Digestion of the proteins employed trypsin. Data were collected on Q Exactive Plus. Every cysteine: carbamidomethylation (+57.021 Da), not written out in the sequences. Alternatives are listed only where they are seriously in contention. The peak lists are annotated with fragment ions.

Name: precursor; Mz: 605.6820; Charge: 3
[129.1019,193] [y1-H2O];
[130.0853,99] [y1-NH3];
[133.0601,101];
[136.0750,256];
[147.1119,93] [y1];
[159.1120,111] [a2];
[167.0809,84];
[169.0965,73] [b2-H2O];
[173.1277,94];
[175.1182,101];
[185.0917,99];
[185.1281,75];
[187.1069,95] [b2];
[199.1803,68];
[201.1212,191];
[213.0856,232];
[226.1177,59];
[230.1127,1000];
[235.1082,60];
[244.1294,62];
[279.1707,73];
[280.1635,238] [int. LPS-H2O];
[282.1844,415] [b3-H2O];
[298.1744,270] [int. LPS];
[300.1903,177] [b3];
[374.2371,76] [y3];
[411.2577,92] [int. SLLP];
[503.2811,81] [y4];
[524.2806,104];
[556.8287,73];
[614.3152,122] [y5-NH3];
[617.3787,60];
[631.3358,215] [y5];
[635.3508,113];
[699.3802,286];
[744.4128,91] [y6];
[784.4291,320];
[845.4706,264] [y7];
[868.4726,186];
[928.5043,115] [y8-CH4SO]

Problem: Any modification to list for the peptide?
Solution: Yes: oxidation on M9.

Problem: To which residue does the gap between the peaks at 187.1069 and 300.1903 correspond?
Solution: Here the gap is 113.0834, a match for leucine or isoleucine (L/I) with its residue mass of 113.0841.

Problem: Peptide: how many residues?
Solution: The peptide has 16 residues.

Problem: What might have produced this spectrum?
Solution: VSLLPSLLM(ox)TIQENLK [0.99]

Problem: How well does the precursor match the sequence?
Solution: Theory gives m/z 605.6814; the error is then +1.0 ppm.

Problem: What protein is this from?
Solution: Phenylalanine--tRNA ligase beta subunit, chloroplastic (pheT, A0T0H4), residues 452 to 467.

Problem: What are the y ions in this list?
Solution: y1, y3, y4, y5, y6 and y7.

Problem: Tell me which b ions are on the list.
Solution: b2 and b3.